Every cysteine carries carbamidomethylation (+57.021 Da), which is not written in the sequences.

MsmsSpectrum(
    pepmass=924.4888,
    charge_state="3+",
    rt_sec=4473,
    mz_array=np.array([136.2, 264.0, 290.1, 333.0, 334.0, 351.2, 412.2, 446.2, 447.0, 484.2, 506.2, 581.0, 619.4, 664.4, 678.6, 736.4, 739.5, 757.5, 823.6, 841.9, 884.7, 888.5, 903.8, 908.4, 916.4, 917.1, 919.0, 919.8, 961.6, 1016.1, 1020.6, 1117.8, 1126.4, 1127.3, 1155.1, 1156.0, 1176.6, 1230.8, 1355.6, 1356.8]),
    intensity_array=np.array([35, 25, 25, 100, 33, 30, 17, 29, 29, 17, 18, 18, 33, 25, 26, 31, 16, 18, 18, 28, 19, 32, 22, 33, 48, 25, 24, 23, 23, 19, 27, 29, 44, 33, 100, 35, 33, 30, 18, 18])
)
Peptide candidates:
- [Carbamyl]-GYSIGPDDQLIVDPEKTTSLGKPIGK | doubtful, 35%
Observed mass: 2770.445 Da
Ion assignments: 1155.1 -> y22²⁺, 333.0 -> b3-H2O, 1126.4 -> y21²⁺, 136.2 -> Imm-Y, 351.2 -> b3, 446.2 -> b4-H2O, 841.9 -> y16²⁺, 678.6 -> y13²⁺, 264.0 -> b2, 1355.6 -> y13, 757.5 -> b14²⁺

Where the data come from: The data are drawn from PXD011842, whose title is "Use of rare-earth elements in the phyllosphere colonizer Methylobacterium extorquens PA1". Organism(s): Methylorubrum extorquens PA1. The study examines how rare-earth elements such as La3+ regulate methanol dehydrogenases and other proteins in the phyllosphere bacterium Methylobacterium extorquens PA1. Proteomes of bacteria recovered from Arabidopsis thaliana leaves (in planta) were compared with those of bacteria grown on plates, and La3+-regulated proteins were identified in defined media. Conditions of this sample: strain: PA1; material: bacterial cells; setting: in planta (Arabidopsis thaliana phyllosphere). Proteins were cut into peptides with trypsin. Acquired on Orbitrap Fusion with HCD. Fragment tolerance: 0.5 m/z.